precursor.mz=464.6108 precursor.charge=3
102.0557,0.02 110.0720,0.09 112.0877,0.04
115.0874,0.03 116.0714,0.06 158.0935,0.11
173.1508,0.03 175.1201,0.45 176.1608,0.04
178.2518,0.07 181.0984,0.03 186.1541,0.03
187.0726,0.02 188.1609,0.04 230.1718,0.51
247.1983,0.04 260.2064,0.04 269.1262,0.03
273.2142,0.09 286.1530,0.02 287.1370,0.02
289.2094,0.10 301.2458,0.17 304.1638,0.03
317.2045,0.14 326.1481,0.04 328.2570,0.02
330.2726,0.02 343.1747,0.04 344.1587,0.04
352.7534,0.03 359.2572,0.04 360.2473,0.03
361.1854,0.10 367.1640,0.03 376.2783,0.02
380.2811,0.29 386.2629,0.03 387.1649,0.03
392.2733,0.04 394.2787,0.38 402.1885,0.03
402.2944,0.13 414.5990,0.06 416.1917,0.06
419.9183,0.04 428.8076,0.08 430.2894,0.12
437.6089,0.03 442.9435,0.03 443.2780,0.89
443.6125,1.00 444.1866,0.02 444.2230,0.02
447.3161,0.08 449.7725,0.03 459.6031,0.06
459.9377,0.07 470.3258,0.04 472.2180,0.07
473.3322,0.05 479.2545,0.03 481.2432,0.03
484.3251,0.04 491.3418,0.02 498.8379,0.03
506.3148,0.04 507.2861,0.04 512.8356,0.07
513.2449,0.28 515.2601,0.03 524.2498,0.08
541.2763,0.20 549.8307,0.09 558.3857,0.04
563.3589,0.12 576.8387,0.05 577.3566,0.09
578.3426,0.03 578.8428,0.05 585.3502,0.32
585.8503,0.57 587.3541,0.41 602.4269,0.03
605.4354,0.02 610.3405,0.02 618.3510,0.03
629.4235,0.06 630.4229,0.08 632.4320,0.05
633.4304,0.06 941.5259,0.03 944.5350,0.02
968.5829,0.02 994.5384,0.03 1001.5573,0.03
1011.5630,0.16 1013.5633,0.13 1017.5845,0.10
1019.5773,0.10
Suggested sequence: [+229.1629]-SLK[+229.1629]PM[+15.9949]GER
Confidence: fairly high
Close rivals: [+229.1629]-SLK[+229.1629]P[+15.9949]MGER, very low
Same sequence; the site is what is uncertain.
Mods: a TMT 6/10/11-plex tag on the N-terminus, a TMT 6/10/11-plex tag on K3 and oxidation on M5
Chemical formula: C54[13C]8H108N14[15N]2O17S
Theoretical neutral mass: 1390.8008 Da
Precursor mass error: +7.0 ppm
Share of listed intensity explained: 44%
Cleavages seen: 6 of 7
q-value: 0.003
Observed mass: 1390.811 Da
Specificity: one end was not made by the enzyme
Stretches of unproven order: P4-M5
Ion assignments under the best match:
175.1201	y1
304.1638	y2
361.1854	y3
181.0984	y3(2+)
317.2045	b1
430.2894	b2
394.2787	b3(2+)
158.0935	y1-17
286.1530	y2-18
287.1370	y2-17
343.1747	y3-18
344.1587	y3-17
444.2230	y4-64
541.2763	y5-64
289.2094	a1
402.2944	a2
443.2780	precursor-64(3+)
102.0557	Imm-E
112.0877	Imm-R-17
230.1718	cleaved tag
443.6125	precursor-64(3+)+i

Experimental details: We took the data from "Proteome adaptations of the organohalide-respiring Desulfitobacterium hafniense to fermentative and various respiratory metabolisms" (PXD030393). Organism: Desulfitobacterium hafniense DCB-2. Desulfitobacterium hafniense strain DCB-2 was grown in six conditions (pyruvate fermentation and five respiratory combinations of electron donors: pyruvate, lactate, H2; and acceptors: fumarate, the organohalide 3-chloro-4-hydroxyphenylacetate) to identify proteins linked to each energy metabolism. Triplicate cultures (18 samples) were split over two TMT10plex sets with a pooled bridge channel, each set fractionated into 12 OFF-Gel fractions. Recorded for this sample: strain: DCB-2; material: cells; extract: OFF-Gel peptide fraction; fraction: 12. Proteins were digested with trypsin. Tandem mass spectra were obtained on Orbitrap Fusion Lumos by means of HCD fragmentation.